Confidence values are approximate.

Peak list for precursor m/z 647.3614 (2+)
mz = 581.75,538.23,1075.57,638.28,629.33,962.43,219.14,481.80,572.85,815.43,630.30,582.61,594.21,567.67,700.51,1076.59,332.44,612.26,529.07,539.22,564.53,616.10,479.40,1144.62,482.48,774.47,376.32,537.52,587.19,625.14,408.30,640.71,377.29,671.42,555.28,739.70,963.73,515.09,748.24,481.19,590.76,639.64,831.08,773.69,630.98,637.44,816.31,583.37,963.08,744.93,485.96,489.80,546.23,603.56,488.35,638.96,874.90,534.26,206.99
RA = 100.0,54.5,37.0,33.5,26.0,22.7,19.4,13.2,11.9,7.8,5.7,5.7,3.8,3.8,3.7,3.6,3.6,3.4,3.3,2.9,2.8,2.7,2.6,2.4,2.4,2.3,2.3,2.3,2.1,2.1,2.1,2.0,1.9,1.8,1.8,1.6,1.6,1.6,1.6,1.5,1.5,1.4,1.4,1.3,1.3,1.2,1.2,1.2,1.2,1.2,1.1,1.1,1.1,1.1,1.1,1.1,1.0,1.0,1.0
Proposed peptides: {"[+229.1629]-ELDIDFLSL": "near certain, 99%"}
Modifications: a TMT 6/10/11-plex tag on the N-terminus
Cleavages seen: 5 of 8
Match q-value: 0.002
Observed mass: 1292.708 Da
Termini: one end was not made by the enzyme
Residues the ladder does not order: E1-D3, S8-L9
Marked peaks:
| m/z | ion |
|---|---|
| 1075.57 | b7 |
| 638.28 | precursor-18^2 |
| 962.43 | b6 |
| 219.14 | y2 |
| 815.43 | b5 |
| 594.21 | y5 |
| 700.51 | b4 |
| 1076.59 | b7+i |
| 332.44 | y3 |
| 479.40 | y4 |
| 1144.62 | b8-18 |
| 587.19 | b3 |
| 816.31 | b5+i |

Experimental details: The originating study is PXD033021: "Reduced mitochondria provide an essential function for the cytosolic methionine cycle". Sample source (organism): Paratrimastix pyriformis. Experimental condition: material: cells; tmt channels: differential centrifugation subcellular fractions (LOPIT). Digestion of the proteins employed trypsin. Instrument used: Orbitrap Fusion. Fragmentation used: CID. Fragment m/z values are accurate only to about 0.5.